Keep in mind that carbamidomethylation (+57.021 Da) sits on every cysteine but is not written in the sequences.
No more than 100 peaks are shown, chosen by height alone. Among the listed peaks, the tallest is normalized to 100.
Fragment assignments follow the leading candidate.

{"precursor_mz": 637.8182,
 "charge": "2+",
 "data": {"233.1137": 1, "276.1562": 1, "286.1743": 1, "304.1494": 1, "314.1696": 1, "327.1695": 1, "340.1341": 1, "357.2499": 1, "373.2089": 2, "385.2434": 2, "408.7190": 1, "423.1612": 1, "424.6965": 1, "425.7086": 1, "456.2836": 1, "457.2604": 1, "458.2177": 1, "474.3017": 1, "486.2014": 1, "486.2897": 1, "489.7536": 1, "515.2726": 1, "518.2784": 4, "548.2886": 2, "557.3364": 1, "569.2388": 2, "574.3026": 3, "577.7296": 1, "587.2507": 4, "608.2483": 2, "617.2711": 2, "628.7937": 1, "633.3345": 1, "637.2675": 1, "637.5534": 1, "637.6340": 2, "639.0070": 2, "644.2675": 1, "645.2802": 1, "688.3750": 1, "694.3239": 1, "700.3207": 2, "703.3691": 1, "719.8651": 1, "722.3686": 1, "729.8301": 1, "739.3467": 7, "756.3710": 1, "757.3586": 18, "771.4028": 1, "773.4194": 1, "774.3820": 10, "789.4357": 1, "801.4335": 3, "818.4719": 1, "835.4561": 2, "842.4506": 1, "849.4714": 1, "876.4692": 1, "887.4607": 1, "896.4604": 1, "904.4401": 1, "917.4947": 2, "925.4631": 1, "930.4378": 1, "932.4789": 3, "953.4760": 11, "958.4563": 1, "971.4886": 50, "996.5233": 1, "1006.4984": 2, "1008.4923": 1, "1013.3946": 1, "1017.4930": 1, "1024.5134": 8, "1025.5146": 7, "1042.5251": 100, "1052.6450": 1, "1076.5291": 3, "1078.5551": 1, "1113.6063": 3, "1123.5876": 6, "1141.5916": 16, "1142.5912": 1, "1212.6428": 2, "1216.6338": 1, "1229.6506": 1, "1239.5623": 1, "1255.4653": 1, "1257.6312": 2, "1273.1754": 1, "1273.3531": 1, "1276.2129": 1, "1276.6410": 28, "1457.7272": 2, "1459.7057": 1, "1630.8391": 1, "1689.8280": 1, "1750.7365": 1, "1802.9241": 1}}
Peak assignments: 233.1137: y(2) +VD, 304.1494: y(3) +A, 518.2784: y(4) +K[hydroxyisobutyryl], 789.4357: y(7) +TGI, 917.4947: y(8) +Q, 486.2014: b(4), 587.2507: b(5) +T, 644.2675: b(6) +G, 757.3586: b(7) +I, 971.4886: b(8) +K[hydroxyisobutyryl], 1042.5251: b(9) +A, 1141.5916: b(10) +V, 340.1341: b(3)-H2O, 569.2388: b(5)-H2O, 739.3467: b(7)-H2O, 953.4760: b(8)-H2O, 1024.5134: b(9)-H2O, 1123.5876: b(10)-H2O, 286.1743: internal-K[hydroxyisobutyryl]A, 385.2434: internal-GIK[hydroxyisobutyryl], 456.2836: internal-GIK[hydroxyisobutyryl]A, 486.2897: internal-TGIK[hydroxyisobutyryl], 1025.5146: b(9)-H2O+i, 1142.5912: b(10)+i
Peptide call: EPMQTGIK[hydroxyisobutyryl]AVD - good, 85%; else another sequence or form - speculative, 15%
Modified residues: hydroxyisobutyrylation on K8; Molecular formula: C54H91N13O20S; Cleavage: one end was not made by the enzyme; Residues whose order the peaks leave open: E1-M3

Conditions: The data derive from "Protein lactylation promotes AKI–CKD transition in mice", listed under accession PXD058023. Species of origin: Mus musculus. Conditions of this sample: material: kidney. The proteins underwent trypsin digestion. Analysis was carried out on timsTOF Pro. Fragments with a clear isotope pattern were recalculated as singly charged ions.